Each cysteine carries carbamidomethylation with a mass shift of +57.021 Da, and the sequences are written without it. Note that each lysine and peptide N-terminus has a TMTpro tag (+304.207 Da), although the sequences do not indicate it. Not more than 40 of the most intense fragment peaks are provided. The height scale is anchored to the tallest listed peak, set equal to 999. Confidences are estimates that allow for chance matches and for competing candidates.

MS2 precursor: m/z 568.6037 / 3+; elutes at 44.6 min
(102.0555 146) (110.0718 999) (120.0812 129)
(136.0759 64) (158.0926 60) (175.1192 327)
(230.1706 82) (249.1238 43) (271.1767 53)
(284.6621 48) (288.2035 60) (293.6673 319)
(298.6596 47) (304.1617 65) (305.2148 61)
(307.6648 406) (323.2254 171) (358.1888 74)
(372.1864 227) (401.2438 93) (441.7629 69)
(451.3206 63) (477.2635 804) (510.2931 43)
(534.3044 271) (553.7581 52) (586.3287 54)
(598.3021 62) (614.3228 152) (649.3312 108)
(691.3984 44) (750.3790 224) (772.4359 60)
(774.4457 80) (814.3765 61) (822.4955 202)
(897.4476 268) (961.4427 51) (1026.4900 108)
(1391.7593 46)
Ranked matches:
1. GDHEFTDYM[+15.9949]IR (confident, 99%)
Theoretical neutral mass: 1702.7946 Da
Bonds covered: 7 of 10
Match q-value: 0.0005
Fragment assignments: {"y1": 175.1192, "y2": 288.2035, "y4": 598.3021, "y6": 814.3765, "y7": 961.4427, "b2": 477.2635, "b3": 614.3228, "b3++": 307.6648, "b4++": 372.1864, "b7++": 553.7581, "y1-NH3": 158.0926, "y2-NH3": 271.1767, "y4-CH4SO": 534.3044, "y5-CH4SO": 649.3312, "y6-CH4SO": 750.3790, "y7-CH4SO": 897.4476, "y8-CH4SO": 1026.4900, "b3-H2O++": 298.6596, "a3": 586.3287, "internal-FT": 249.1238, "immonium E": 102.0555, "immonium H": 110.0718, "immonium F": 120.0812, "immonium Y": 136.0759, "intact tag": 305.2148}

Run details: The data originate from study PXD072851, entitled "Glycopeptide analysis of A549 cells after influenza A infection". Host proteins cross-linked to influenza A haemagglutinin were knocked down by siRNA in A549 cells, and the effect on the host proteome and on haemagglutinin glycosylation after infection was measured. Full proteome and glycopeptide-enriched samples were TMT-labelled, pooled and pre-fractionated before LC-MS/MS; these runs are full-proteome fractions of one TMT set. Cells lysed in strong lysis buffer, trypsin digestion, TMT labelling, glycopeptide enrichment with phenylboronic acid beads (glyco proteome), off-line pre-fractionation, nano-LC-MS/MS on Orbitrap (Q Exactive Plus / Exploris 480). The protein sample was treated with trypsin for digestion. Fragmentation mode: HCD.